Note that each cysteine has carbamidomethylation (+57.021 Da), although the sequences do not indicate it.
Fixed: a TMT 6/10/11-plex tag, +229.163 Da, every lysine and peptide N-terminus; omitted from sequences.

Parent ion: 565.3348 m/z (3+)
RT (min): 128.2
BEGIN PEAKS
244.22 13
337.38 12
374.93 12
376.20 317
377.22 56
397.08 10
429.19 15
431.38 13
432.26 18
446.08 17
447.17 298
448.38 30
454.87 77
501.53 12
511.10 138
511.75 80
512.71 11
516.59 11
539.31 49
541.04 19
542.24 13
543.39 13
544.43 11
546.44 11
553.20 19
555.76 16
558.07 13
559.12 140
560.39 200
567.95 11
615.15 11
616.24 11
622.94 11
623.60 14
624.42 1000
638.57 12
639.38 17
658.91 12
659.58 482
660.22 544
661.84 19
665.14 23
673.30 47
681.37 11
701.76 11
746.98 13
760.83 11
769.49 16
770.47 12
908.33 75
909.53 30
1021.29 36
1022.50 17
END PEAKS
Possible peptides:
- SNAYQDLLLAK 0.99
PTMs: only the fixed ones | Precursor error: +0.6 ppm | Cleavages seen: 6 of 10 | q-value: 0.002 | Measured neutral mass: 1692.983 Da | Order not fixed by the main ion series: S1-Y4, Q5-D6
Ion assignments:
624.42,b_9(2+)
660.22,b_10(2+)
376.20,y_1
447.17,y_2
560.39,y_3
511.10,b_7(2+)
454.87,b_6(2+)
908.33,b_6
377.22,y_1 M+1
673.30,y_4
1021.29,b_7
909.53,b_6 M+1
665.14,b_4

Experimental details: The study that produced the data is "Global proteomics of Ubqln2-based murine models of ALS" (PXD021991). The study's record names Homo sapiens and Mus musculus. The study asks how loss or mutation of the proteasome shuttle UBQLN2, linked to familial ALS/FTD, changes the proteome of mouse neural tissue. This dataset is one TMT10-plex of hippocampus from Ubqln2 knockout and wild-type littermate male mice. It was split into 12 high-pH reversed-phase fractions, each analysed by SPS-MS3. Sample conditions: material: hippocampus; tmt channels: Ubqln2 knockout and wild type littermates mixed; method: TMT10-plex SPS-MS3, Orbitrap Fusion; fraction: 12. Proteins were proteolysed with trypsin. The spectra were recorded with CID fragmentation. Fragment m/z values are accurate only to about 0.5.